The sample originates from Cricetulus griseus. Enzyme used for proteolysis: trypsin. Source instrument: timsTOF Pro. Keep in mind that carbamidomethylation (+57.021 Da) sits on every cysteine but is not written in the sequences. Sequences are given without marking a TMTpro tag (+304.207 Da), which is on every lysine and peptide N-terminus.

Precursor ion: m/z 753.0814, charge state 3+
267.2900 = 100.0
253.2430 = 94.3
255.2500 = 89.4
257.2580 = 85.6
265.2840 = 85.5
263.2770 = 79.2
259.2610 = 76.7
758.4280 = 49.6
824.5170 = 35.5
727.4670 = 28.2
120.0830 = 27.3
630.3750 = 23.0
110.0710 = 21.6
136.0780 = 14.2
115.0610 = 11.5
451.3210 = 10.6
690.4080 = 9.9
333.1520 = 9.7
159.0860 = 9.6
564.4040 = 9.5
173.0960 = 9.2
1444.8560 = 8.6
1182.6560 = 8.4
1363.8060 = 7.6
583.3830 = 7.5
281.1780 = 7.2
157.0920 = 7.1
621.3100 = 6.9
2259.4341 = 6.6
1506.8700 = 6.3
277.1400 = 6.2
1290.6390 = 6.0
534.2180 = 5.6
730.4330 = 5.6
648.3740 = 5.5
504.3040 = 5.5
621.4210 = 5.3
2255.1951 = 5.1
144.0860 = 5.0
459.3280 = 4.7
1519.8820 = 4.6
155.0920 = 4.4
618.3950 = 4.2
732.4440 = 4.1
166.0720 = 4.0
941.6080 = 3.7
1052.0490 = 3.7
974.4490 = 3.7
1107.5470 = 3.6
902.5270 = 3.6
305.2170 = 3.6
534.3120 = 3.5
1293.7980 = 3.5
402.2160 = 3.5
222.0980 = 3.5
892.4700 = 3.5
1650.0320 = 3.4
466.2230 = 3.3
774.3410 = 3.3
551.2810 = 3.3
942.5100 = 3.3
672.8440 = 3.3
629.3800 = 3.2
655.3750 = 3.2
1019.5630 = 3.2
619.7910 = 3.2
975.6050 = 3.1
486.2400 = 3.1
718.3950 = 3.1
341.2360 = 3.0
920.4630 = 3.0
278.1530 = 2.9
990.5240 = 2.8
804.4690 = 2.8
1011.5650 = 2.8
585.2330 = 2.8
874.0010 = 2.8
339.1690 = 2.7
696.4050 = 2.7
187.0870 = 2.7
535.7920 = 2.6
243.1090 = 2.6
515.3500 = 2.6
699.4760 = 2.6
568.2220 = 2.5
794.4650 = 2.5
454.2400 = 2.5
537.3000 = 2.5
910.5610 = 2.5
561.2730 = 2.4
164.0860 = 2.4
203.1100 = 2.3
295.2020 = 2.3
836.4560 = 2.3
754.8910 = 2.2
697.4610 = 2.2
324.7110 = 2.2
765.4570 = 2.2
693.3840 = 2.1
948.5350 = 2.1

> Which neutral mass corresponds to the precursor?
A neutral mass of 2256.222 Da follows from (m/z − 1.00728) × 3.

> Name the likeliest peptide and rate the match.
PLDQPSSFDAAPYIK (99%)

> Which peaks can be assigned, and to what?
  758.4280 b4
  824.5170 y4
  727.4670 y3
  120.0830 immonium F
  630.3750 b3
  136.0780 immonium Y
  451.3210 y1
  564.4040 y2
  942.5100 b6
  515.3500 b2